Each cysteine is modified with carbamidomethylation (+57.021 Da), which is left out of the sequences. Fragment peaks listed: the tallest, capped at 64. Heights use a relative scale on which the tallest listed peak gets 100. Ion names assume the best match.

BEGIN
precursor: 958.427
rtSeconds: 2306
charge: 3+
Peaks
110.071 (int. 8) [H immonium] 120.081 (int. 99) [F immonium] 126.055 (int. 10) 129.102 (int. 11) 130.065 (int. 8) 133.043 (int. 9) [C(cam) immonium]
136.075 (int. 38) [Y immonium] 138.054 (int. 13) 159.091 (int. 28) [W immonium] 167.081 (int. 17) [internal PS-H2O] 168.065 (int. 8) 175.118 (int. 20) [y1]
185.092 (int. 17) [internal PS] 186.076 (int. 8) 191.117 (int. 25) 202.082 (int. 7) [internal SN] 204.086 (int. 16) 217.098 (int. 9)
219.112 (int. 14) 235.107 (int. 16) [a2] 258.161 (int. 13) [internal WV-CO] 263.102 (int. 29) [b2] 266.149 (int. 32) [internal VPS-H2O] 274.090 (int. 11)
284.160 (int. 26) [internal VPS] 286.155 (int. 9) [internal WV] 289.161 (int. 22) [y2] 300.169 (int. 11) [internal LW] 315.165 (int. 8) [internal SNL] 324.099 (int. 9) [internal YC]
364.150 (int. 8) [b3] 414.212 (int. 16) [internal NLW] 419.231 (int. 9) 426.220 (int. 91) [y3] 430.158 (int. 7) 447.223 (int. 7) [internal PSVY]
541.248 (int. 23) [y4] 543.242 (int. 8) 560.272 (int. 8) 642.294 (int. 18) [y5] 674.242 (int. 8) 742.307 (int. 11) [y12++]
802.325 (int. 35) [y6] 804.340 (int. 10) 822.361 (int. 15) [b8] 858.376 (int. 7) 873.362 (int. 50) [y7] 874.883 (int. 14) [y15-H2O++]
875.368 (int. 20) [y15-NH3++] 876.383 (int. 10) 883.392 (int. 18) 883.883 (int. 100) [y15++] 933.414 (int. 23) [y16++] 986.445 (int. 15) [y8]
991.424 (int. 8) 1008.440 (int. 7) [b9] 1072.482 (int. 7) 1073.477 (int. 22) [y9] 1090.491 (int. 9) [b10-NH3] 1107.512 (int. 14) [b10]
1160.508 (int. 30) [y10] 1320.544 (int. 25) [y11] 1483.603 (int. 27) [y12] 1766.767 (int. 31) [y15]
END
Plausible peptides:
#1 FDTGSSNLWVPSVYCSSLACTN(deam)HNR 0.98
PTMs: deamidation on N22 | Molecular formula: C122H181N35O42S2 | Monoisotopic mass: 2872.2545 Da | Intensity explained: 81% | Bonds covered: 17 of 24 | Measured neutral mass: 2872.259 Da | Order not shown by the fragments: F1-D2, G4-L8, P11-V13

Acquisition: Taxonomy: Homo sapiens. Experimental condition: material: urine; clinical group: healthy; extract: protein fraction (ultrafiltration retentate, digested); fraction: fraction 6; method: LC-MS/MS, Q Exactive. Fragmentation by HCD.